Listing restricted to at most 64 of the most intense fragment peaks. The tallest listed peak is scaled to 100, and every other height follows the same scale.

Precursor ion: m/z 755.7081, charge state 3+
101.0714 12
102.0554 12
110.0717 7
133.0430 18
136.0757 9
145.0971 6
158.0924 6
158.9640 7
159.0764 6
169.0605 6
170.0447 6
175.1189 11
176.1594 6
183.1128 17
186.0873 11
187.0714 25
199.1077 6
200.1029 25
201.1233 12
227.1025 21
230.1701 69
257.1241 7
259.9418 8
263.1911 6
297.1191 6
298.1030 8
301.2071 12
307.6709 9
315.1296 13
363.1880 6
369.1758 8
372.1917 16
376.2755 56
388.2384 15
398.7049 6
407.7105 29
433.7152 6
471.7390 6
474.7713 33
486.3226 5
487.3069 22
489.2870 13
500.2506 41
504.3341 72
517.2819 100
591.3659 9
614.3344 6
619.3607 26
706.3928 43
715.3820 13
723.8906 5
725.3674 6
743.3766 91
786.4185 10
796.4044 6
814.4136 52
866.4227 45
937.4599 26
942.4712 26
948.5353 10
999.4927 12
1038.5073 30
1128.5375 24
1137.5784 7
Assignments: 101.07 Q immonium | 102.06 E immonium | 133.04 C(cam) immonium | 158.09 int(QG-28) | 159.08 int(GE-28) | 169.06 int(GE-18) | 183.11 int(VT-18) | 186.09 int(QG) | 187.07 int(GE) | 199.11 int(EP-28) | 200.10 int(AQ) | 201.12 int(VT) | 227.10 int(EP) | 230.17 cleaved tag | 257.12 int(AQG) | 297.12 int(QGE-18) | 301.21 b1 | 315.13 int(QGE) | 376.28 y1 | 388.24 b2 | 433.72 y5^2 | 486.32 y2-18 | 487.31 y2-17 | 489.29 a3 | 504.33 y2 | 517.28 b3 | 614.33 b4 | 619.36 y3 | 706.39 y4 | 715.38 a5 | 725.37 b5-18 | 743.38 b5 | 786.42 a6 | 796.40 b6-18 | 814.41 b6 | 866.42 y5 | 937.46 y6 | 942.47 b7 | 999.49 b8 | 1038.51 y7 | 1128.54 b9 | 1137.58 y8
Proposed peptides:
- (+229.16)-ASEPEAQGEVTAC(+57.02)SDQK(+229.16) [99%]
Modified residues: a TMT 6/10/11-plex tag on the N-terminus, carbamidomethylation on C13 and a TMT 6/10/11-plex tag on K17
Calculated monoisotopic mass: 2264.0996 Da
Precursor mass error: +1.3 ppm
Share of listed intensity explained: 80%
Cleavages seen: 16 of 16
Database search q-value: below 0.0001
Order not fixed by the main ion series: none

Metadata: The sample analysed here came from Mus musculus. Recorded for this sample: material: CD4+ T cell blasts; extract: streptavidin affinity purification; mixed: p110δ-AviTag vs control pull-down, unstimulated vs TCR-stimulated. Digestion of the proteins employed trypsin. Fragmentation was carried out by HCD, with Q Exactive Plus as the instrument.